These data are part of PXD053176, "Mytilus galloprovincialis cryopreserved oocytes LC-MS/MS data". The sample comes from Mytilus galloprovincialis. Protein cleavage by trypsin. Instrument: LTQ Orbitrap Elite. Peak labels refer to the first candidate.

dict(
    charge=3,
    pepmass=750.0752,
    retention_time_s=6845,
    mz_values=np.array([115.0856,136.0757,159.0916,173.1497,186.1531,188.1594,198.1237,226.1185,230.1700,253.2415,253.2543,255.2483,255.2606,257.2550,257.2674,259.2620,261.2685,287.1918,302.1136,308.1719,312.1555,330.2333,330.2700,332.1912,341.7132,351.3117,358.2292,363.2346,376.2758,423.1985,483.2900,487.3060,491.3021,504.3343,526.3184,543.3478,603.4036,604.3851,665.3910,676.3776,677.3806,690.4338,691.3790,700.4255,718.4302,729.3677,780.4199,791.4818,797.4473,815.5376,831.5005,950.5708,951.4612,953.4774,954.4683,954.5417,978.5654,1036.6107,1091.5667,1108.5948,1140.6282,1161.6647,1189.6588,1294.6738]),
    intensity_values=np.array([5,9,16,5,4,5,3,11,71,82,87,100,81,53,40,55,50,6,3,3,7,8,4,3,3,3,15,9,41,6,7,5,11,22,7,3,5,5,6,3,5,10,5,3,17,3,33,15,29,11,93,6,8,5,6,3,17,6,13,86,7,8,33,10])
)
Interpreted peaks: 376.28 (y1), 504.33 (y2), 603.40 (y3), 690.43 (y4), 791.48 (y5), 954.54 (y6), 1140.63 (y7), 287.19 (b1), 358.23 (b2), 526.32 (b4), 341.71 (b5²⁺), 797.45 (b6), 1108.59 (b9), 1294.67 (b10), 729.37 (b11²⁺), 487.31 (y2-NH3), 665.39 (b5-NH3), 780.42 (b6-NH3), 1091.57 (b9-NH3), 330.23 (a2), 312.16 (DPV internal), 136.08 (imm Y), 159.09 (imm W), 230.17 (tag ion)
Call: [TMT6plex]-GAPARDPVDWYTSVQK[TMT6plex] [confident]
Mods: a TMT 6/10/11-plex tag on the N-terminus and a TMT 6/10/11-plex tag on K16; Chemical formula: C96[13C]8H160N24[15N]2O29; Calculated monoisotopic mass: 2247.2054 Da; Mass error: -0.7 ppm; Bond coverage: 12 of 15; Protein match: Metallo-beta-lactamase domain-containing protein (MGAL_10B050781, A0A8B6EC04); Protein's organism: Mytilus galloprovincialis; Measured neutral mass: 2247.204 Da
Apparently also in the isolation window: [TMT6plex]-K[TMT6plex]EDFPNPQINIDK[TMT6plex] [z=3] - 491.30 (y2), 604.39 (y3), 718.43 (y4), 831.50 (b3), 978.57 (b4), 1189.66 (b6)